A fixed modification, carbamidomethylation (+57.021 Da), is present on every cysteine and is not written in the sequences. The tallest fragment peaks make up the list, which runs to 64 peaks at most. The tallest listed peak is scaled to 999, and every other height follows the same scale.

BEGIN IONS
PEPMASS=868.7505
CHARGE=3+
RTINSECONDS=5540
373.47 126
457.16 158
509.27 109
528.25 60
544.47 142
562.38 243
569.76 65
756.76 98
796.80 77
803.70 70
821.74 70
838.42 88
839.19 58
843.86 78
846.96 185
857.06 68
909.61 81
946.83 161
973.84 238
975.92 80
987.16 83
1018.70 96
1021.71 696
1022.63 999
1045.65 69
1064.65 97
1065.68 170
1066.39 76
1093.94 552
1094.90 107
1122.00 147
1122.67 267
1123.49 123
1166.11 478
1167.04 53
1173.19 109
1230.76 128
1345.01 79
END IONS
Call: SGESGGSPGEASILDELKTDLQ(+0.98)GEAR 0.75
Observed mass: 2603.230 Da
Peak labels: 457.16 is b6-H2O | 562.38 is b7 | 973.84 is y18 2+ | 1018.70 is y9 | 1065.68 is y20 2+ | 1093.94 is y21 2+ | 1122.67 is y22 2+ | 1166.11 is y23 2+ | 1230.76 is y24 2+

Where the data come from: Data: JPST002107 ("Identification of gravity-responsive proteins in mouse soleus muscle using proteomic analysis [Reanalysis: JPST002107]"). The sample derives from Mus musculus. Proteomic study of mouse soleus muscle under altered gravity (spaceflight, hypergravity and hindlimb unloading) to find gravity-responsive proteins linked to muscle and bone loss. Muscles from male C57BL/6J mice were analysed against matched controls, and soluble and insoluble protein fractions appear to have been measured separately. Cleaved with trypsin. Instrument = LTQ Orbitrap Elite; fragmentation = CID. Fragment tolerance: 0.5 m/z.